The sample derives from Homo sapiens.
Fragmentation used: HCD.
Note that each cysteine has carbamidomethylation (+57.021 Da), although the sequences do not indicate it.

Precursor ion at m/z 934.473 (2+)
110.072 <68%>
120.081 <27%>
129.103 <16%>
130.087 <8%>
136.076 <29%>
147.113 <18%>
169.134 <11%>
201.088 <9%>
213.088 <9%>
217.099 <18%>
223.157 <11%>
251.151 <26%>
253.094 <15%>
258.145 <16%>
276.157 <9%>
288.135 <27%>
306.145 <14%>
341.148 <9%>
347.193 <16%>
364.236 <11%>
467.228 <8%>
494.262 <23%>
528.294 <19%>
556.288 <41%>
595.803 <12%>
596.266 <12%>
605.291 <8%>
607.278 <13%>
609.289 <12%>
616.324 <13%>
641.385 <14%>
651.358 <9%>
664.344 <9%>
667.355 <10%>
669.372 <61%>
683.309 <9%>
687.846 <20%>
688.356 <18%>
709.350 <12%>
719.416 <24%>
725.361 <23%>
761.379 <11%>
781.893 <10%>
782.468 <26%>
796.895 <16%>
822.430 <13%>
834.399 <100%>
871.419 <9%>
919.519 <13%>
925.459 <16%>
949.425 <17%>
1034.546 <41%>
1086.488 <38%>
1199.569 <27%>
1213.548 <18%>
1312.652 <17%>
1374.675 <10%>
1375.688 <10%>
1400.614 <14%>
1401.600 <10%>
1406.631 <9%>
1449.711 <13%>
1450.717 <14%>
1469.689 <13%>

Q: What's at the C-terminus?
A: Lysine (K).

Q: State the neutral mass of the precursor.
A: 1866.931 Da, obtained as 2 × (m/z − 1.00728).

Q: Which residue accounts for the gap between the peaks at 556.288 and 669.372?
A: The step is 113.084; leucine or isoleucine (L/I) has residue mass 113.084 and matches it.

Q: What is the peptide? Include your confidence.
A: FSAIHLIHDPQDFAEK [99%]

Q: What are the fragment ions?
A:
110.072  immonium H
120.081  immonium F
129.103  y1-H2O+
130.087  y1-NH3+
147.113  y1+
201.088  internal-AE
213.088  internal-DP
217.099  b2-H2O+
223.157  internal-IH-CO
251.151  internal-IH
253.094  internal-HD
258.145  y2-H2O+
276.157  y2+
288.135  b3-H2O+
306.145  b3+
341.148  internal-DPQ
347.193  y3+
364.236  internal-IHL
494.262  y4+
528.294  a5+
556.288  b5+
609.289  y5+
651.358  b6-H2O+
669.372  b6+
687.846  b12++
725.361  y12++
761.379  b13++
781.893  y13++
796.895  b14++
834.399  y7+
919.519  b8+
925.459  prec-H2O++
949.425  y8+
1034.546  b9+
1086.488  y9+
1199.569  y10+
1312.652  y11+
1374.675  b12+
1375.688  b12+ isotope
1449.711  y12+
1450.717  y12+ isotope

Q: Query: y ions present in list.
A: y1, y2, y3, y4, y5, y7, y8, y9, y10, y11, y12 and y13.

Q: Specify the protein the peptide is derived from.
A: Protein SDA1 homolog (SDAD1, Q9NVU7), residues 284 to 299.

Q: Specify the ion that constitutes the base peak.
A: It is y7+ at m/z 834.399: the last 7 residues (PQDFAEK), charge 1+.